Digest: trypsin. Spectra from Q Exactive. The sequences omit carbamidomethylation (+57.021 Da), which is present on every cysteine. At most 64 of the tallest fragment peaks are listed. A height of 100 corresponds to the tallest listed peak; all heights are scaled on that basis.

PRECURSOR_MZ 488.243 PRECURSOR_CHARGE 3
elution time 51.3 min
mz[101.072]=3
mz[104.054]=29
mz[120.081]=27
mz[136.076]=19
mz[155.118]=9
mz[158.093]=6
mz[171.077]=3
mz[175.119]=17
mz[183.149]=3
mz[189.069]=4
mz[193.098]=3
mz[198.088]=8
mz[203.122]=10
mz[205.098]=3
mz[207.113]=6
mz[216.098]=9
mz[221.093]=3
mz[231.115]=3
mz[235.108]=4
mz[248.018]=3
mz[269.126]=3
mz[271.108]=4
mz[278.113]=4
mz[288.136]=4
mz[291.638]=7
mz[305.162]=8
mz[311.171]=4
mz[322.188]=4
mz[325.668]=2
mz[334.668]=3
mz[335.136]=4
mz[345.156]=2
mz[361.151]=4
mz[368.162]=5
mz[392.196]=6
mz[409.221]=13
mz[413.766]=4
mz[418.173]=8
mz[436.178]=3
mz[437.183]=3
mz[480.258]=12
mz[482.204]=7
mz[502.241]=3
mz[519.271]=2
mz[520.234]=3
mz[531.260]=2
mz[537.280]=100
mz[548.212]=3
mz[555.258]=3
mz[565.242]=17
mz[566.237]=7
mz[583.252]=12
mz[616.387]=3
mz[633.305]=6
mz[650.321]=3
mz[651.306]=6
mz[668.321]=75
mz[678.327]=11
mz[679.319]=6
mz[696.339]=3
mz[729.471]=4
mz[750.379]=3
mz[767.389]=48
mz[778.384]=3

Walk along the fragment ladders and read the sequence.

The precursor ion (m/z 488.243, charge 3+) has a neutral mass of 1461.707 Da.

Here is the y series, read from the C-terminus and starting from water plus a proton (19.018):
y1 175.119: +156.101 = R
y2 322.188: +147.069 = F
y3 409.221: +87.033 = S
y4 480.258: +71.037 = A
y5 537.280: +57.022 = G
y6 668.321: +131.041 = M
y7 767.389: +99.068 = V
Final y -> MH+: 695.33 = an open gap

b ladder as read from the N-terminus, with a proton (1.007) as the base:
b2 205.098: +204.091 = tentatively F + G, order unknown
b3 368.162: +163.064 = Y
b4 482.204: +114.042 = N
b5 583.252: +101.048 = T
b6 696.339: +113.087 = L/I

These steps get as far as (204.091 Da)YNTLVMGASFR, leaving the gaps open. Leu and Ile weigh the same, so both are written L.

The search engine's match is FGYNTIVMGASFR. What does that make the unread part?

204.091 = FG (calculated 204.090)
Whole peptide: calculated 1461.707 Da, measured 1461.707.

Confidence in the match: secure
Ions assigned: y1 (175.119); y2 (322.188); y3 (409.221); y4 (480.258); y5 (537.280); y6 (668.321); y6 2+ (334.668); y7 (767.389); b2 (205.098); b3 (368.162); b4 (482.204); b5 (583.252); b6 (696.339); y1-NH3 (158.093); y2-NH3 (305.162); y3-NH3 (392.196); y5-H2O (519.271); b5-H2O (565.242); b6-H2O (678.327); b7-NH3 (778.384); a5 (555.258); internal MG (189.069); internal GY-CO (193.098); internal NT-H2O (198.088); internal VM-CO (203.122); internal SF-CO (207.113); internal NT (216.098); internal GY (221.093); internal VM (231.115); internal SF (235.108); internal YN (278.113); internal VMG (288.136); internal GYN (335.136); imm M (104.054); imm F (120.081); imm Y (136.076)